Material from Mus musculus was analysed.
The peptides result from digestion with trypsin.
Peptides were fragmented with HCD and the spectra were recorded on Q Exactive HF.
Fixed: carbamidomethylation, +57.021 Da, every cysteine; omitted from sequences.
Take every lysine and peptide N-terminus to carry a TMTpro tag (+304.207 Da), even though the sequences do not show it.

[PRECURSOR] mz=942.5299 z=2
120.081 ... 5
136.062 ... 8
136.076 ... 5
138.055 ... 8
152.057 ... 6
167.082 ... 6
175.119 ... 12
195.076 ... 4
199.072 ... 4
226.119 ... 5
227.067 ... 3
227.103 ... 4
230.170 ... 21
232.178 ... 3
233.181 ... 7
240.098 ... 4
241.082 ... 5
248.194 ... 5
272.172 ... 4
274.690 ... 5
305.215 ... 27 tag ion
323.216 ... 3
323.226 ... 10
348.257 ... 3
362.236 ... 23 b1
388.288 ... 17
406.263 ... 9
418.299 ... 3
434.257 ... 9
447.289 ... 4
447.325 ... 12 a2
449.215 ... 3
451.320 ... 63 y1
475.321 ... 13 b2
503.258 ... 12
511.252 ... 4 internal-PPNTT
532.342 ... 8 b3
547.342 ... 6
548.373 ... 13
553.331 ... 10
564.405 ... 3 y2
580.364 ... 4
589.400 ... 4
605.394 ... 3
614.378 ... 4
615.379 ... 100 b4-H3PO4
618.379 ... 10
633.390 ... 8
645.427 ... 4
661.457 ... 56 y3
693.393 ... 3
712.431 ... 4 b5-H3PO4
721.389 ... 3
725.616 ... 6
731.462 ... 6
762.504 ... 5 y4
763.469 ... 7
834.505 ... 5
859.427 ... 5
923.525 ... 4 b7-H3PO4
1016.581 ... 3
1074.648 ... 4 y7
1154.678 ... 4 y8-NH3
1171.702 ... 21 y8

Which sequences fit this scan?
GIGT[+79.9663]PPNTTPIK (0.99)

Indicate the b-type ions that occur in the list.
b1, b2 and b3.

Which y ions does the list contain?
y1, y2, y3, y4, y7 and y8.

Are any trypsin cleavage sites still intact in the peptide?
None present.